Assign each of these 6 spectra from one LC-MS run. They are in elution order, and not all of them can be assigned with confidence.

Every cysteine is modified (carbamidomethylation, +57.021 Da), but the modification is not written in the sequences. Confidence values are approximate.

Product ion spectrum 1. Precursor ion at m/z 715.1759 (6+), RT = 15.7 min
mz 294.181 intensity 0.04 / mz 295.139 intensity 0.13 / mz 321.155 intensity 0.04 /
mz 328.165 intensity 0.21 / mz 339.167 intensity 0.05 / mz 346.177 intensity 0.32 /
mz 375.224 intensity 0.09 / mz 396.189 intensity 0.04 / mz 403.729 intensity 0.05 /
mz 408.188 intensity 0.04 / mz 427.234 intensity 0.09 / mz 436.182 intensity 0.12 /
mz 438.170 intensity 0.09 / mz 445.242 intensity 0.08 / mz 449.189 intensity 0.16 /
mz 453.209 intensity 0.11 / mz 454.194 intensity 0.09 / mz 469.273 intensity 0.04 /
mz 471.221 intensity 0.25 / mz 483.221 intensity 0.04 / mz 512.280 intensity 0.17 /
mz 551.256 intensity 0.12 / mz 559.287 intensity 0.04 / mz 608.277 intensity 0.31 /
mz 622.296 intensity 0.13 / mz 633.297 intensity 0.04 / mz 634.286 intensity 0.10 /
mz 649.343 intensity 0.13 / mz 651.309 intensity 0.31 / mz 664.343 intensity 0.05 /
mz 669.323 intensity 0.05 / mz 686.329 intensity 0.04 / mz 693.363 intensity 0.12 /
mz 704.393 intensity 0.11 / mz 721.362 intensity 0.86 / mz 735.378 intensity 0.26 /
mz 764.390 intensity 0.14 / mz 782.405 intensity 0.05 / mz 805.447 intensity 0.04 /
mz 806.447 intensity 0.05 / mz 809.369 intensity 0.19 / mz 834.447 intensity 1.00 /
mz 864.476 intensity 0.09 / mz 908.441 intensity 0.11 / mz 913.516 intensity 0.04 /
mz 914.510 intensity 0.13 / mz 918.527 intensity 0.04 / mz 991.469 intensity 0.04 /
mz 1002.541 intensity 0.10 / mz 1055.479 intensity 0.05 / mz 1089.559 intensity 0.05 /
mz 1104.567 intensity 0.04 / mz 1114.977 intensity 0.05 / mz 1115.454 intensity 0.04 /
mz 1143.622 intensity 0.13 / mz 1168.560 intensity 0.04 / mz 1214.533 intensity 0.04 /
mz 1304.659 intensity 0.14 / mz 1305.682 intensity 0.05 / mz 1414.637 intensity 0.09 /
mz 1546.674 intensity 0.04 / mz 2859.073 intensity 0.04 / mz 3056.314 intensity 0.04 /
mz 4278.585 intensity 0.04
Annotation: int PFT-H2O = 328.165 | b4-H2O = 339.167 | int PFT = 346.177 | y3 = 375.224 | y6-H2O++ = 396.189 | int GEHN = 438.170 | int PFTV = 445.242 | int PASTN = 471.221 | y4 = 512.280 | int PFTVN = 559.287 | b6 = 608.277 | y5 = 649.343 | a7 = 693.363 | b7 = 721.362 | a8 = 806.447 | y6 = 809.369 | b8 = 834.447 | y7 = 908.441 | b10 = 1002.541 | y8 = 1055.479 | b11 = 1089.559 | y9-CH4SO = 1104.567 | y9 = 1168.560 | b13 = 1304.659 | y11 = 1414.637
Best hit: VAGEHNILPASTNPTIPFTVNTEAEHMDMLM(+15.99)VCHHLDK (0.90)

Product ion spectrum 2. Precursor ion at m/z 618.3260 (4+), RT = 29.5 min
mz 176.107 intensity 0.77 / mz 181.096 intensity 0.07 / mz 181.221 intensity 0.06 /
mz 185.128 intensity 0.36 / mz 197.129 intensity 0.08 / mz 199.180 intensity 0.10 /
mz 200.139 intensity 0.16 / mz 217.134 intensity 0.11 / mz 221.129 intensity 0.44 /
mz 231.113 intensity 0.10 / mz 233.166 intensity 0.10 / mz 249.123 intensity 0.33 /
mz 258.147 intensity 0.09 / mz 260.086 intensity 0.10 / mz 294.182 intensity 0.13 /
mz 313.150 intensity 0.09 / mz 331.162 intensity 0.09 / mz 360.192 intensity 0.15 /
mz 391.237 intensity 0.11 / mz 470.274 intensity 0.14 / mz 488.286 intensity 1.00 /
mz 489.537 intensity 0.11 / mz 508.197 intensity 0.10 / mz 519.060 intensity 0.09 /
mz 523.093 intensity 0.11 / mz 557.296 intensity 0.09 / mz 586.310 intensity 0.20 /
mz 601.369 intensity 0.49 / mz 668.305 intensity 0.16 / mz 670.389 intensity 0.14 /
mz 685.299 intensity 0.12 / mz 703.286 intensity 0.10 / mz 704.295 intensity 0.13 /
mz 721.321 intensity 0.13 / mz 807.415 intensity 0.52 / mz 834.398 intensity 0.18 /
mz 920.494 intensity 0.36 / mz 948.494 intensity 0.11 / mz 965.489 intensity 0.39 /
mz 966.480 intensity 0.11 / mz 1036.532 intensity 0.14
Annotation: a2 = 221.129 | b2-H2O = 231.113 | b2 = 249.123 | int SDG = 260.086 | y2 = 294.182 | y3 = 391.237 | y4-H2O = 470.274 | y4 = 488.286 | b5 = 508.197 | y5 = 601.369 | b7-NH3 = 704.295 | b7 = 721.321 | b8 = 834.398
Best hit: FTSDGVNIAGTPPPRPFDIPPFK (0.90)

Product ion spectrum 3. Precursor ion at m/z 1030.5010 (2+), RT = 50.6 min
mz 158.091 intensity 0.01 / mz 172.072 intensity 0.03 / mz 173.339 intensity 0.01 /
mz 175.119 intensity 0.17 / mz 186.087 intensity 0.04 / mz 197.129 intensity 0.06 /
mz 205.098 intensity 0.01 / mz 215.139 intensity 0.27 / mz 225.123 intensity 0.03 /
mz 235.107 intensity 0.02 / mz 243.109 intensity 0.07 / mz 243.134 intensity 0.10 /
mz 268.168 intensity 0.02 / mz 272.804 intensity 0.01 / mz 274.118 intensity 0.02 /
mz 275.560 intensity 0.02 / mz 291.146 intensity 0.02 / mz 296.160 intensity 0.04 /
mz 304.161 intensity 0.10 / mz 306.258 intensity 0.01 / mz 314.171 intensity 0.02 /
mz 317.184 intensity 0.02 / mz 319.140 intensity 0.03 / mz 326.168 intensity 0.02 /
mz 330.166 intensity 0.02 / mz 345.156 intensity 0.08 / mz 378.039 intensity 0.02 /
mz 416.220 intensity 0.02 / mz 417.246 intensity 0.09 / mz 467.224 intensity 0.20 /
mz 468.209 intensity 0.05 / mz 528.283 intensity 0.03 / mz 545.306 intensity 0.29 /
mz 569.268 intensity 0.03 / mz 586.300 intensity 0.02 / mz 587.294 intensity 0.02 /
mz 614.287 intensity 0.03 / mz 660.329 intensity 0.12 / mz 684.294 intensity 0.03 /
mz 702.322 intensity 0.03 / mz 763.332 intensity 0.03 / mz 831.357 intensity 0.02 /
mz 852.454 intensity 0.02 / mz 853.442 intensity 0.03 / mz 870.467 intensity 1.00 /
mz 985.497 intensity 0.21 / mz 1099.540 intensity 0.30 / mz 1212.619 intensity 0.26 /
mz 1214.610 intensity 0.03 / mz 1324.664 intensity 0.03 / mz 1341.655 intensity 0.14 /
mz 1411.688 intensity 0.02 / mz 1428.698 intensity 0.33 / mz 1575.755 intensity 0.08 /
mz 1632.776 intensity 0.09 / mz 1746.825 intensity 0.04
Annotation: y1-NH3 = 158.091 | int NG = 172.072 | y1 = 175.119 | int AN = 186.087 | int GF = 205.098 | a2 = 215.139 | b2-H2O = 225.123 | int FS = 235.107 | int ANG = 243.109 | b2 = 243.134 | b3-H2O = 296.160 | y2 = 304.161 | b3 = 314.171 | int NGF = 319.140 | int DPL = 326.168 | int SEL = 330.166 | y3 = 417.246 | b5-H2O = 467.224 | b5-NH3 = 468.209 | y4-NH3 = 528.283 | y4 = 545.306 | b6-H2O = 614.287 | y5 = 660.329 | b8-NH3 = 831.357 | y7-H2O = 852.454 | y7-NH3 = 853.442 | y7 = 870.467 | y8 = 985.497 | y9 = 1099.540 | y10 = 1212.619 | y11 = 1341.655 | y12 = 1428.698 | y13 = 1575.755 | y14 = 1632.776 | y15 = 1746.825
Best hit: EIANGFSELNDPLDQLER (0.99)

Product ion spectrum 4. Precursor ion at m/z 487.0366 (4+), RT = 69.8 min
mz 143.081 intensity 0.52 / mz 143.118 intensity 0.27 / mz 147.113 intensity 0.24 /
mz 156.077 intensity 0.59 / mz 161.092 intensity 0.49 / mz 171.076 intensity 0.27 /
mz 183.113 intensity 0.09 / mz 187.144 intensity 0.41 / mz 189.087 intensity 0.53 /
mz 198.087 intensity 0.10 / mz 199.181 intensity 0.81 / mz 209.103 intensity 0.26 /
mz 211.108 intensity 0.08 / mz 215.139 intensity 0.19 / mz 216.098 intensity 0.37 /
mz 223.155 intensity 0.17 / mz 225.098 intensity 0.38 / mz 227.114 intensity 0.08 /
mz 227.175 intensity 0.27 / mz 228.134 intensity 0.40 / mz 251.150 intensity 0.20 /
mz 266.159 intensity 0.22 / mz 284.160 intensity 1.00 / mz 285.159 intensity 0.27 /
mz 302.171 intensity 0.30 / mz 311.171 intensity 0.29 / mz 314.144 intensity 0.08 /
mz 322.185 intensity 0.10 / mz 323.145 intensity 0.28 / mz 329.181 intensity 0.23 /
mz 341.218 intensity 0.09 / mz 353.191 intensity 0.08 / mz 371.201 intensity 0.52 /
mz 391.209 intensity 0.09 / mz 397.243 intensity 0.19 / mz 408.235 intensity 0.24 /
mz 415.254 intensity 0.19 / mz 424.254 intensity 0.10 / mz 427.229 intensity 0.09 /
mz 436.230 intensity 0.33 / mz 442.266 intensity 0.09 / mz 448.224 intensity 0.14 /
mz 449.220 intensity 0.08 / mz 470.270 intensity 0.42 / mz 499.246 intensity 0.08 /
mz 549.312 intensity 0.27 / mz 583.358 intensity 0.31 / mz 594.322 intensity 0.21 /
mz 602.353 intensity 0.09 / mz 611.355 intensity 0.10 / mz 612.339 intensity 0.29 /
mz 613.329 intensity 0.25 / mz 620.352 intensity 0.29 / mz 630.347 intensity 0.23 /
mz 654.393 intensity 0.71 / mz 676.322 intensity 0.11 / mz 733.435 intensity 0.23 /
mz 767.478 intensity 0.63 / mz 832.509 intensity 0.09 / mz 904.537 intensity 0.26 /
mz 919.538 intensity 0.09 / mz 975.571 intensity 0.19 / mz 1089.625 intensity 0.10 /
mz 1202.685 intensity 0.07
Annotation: y1 = 147.113 | a2 = 161.092 | b2-H2O = 171.076 | int TL-CO = 187.144 | b2 = 189.087 | int NT-H2O = 198.087 | int LL-CO = 199.181 | int AH = 209.103 | int TL = 215.139 | int NT = 216.098 | int HL-CO = 223.155 | int SH = 225.098 | int LL = 227.175 | int LN = 228.134 | int HL = 251.150 | y2-H2O = 266.159 | b3-H2O = 284.160 | b3 = 302.171 | int LNT-H2O = 311.171 | int AHL = 322.185 | int NAH = 323.145 | int LNT = 329.181 | int LLN = 341.218 | y3-H2O = 353.191 | y3 = 371.201 | b4-H2O = 397.243 | b4 = 415.254 | int LNAH = 436.230 | int TLLN = 442.266 | y4 = 470.270 | y5 = 583.358 | a6 = 602.353 | b6-H2O = 612.339 | b6-NH3 = 613.329 | b6 = 630.347 | y6 = 654.393 | y7 = 767.478 | y8 = 904.537 | y9 = 975.571 | y10 = 1089.625 | y11 = 1202.685
Best hit: STLLNTLLNAHLALVSHK (0.99)

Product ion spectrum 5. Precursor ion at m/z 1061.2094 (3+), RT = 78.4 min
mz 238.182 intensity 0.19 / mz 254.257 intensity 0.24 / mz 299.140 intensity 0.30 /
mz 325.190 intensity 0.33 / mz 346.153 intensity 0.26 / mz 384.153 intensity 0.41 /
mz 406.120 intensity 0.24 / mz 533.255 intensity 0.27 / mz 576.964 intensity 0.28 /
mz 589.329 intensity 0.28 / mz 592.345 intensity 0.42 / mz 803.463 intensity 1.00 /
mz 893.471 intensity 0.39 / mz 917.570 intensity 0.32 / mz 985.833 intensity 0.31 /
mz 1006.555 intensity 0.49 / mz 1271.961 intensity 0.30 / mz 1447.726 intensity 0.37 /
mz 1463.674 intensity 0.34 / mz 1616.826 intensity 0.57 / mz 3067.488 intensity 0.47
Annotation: y5 = 589.329 | b5 = 592.345 | y7 = 803.463 | b8 = 893.471 | b9 = 1006.555 | y14 = 1616.826
Best hit: HLIEVSDVINDTTQPNLDM(+15.99)NLLTTEIAR (0.60) or another sequence or form (0.40)

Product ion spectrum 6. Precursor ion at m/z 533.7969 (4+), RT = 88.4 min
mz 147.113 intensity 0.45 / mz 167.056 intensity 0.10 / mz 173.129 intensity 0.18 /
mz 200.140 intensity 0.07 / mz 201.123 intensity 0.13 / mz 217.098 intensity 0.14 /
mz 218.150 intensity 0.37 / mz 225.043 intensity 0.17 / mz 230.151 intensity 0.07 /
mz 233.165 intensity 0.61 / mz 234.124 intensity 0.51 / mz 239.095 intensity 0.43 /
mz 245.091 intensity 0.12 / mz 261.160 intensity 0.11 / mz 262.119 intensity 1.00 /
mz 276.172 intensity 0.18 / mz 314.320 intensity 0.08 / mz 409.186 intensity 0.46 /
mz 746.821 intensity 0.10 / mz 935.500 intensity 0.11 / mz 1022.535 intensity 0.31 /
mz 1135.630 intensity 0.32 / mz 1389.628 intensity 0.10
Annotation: y1 = 147.113 | y2-H2O = 200.140 | y2-NH3 = 201.123 | y2 = 218.150 | a2 = 233.165 | b2 = 261.160 | int FNF = 409.186 | y8 = 935.500 | y9 = 1022.535 | y10 = 1135.630
Best hit: IFNFFKTVLSAYRNNVAK (0.90)

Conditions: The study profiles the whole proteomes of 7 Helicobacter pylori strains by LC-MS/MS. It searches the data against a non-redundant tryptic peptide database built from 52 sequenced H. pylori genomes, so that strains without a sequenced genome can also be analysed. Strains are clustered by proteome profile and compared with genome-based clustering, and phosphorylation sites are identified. Conditions of this sample: organism: Helicobacter pylori. enzyme=trypsin.